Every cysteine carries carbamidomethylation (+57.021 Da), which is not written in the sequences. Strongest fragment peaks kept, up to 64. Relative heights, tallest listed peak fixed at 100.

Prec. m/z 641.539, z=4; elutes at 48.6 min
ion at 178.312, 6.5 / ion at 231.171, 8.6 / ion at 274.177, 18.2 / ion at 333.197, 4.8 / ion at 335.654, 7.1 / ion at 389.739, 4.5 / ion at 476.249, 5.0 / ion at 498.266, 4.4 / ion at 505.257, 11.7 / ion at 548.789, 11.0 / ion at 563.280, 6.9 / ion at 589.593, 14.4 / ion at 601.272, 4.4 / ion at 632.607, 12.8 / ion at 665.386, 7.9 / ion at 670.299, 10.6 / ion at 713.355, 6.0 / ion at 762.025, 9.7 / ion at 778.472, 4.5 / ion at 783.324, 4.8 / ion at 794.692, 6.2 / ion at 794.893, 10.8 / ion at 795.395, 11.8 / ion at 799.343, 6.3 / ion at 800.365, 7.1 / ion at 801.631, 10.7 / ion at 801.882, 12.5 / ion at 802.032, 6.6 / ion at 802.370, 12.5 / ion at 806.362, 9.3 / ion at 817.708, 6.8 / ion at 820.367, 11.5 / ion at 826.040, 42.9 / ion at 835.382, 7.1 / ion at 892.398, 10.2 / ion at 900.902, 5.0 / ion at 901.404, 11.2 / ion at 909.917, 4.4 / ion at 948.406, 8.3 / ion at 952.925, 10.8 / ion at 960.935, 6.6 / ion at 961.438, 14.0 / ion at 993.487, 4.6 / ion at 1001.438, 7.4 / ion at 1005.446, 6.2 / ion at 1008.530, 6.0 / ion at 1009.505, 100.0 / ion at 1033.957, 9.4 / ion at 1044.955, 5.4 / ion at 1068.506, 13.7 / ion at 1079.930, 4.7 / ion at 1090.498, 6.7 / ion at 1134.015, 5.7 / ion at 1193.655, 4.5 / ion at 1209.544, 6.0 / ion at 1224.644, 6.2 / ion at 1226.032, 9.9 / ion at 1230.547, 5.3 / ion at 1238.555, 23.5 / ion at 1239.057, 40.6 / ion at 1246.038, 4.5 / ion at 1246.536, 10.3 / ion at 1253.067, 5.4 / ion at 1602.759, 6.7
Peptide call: no reliable match
Observed mass: 2562.127 Da

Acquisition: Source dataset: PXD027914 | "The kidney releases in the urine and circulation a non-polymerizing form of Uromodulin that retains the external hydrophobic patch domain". Organism: Homo sapiens. Recorded for this sample: method: Orbitrap Fusion Lumos, chymotrypsin digest, EThcD. Proteolysis: chymotrypsin. Peptide fragmentation: EThcD.